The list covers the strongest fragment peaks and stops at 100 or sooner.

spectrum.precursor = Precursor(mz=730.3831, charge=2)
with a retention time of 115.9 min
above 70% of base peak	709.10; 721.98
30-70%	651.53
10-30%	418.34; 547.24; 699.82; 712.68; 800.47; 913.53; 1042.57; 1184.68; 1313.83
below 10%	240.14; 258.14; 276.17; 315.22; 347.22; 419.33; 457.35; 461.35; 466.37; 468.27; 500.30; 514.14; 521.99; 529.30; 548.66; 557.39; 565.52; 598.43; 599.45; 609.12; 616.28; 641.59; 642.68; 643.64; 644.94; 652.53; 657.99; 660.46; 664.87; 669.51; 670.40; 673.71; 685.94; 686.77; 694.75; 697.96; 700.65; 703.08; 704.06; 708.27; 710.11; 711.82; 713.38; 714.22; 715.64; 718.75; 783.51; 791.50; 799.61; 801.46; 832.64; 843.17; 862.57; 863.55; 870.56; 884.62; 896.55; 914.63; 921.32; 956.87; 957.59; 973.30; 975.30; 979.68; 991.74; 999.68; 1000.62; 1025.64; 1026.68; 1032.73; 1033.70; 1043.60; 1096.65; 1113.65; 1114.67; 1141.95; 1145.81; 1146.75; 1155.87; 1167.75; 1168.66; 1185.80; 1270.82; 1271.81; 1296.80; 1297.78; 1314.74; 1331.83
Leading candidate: (carb)-DRIGLAMIEAAEK - very likely, 85%
Modifications: carbamylation on the N-terminus; Theoretical neutral mass: 1458.7501 Da; Species: Bacillus subtilis; Order not shown by the fragments: I3-L5
Labelled peaks:
* 276.17 = y2
* 315.22 = b2
* 347.22 = y3
* 418.34 = y4
* 419.33 = y4 13C
* 457.35 = a4
* 468.27 = b4-NH3
* 529.30 = y5-H2O
* 547.24 = y5
* 598.43 = b5
* 651.53 = y12(2+)
* 660.46 = y6
* 669.51 = b6
* 670.40 = b6 13C
* 783.51 = b7-NH3
* 791.50 = y7
* 800.47 = b7
* 801.46 = b7 13C
* 862.57 = y8
* 863.55 = y8 13C
* 896.55 = b8-NH3
* 913.53 = b8
* 914.63 = b8 13C
* 957.59 = y9-H2O
* 1025.64 = b9-NH3
* 1026.68 = b9-NH3 13C
* 1042.57 = b9
* 1043.60 = b9 13C
* 1096.65 = b10-NH3
* 1113.65 = b10
* 1114.67 = b10 13C
* 1167.75 = b11-NH3
* 1168.66 = b11-NH3 13C
* 1184.68 = b11
* 1185.80 = b11 13C
* 1296.80 = b12-NH3
* 1297.78 = b12-NH3 13C
* 1313.83 = b12
* 1314.74 = b12 13C

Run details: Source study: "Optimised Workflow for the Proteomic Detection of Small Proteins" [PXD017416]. The sample was prepared from Bacillus subtilis subsp. subtilis str. 168. Conditions of this sample: strain: 168 trp+; material: cells; extract: Lys-C digest; method: LTQ Orbitrap Elite, CID. Peptide fragmentation: CID. The fragment scans are low resolution (about ±0.5 m/z).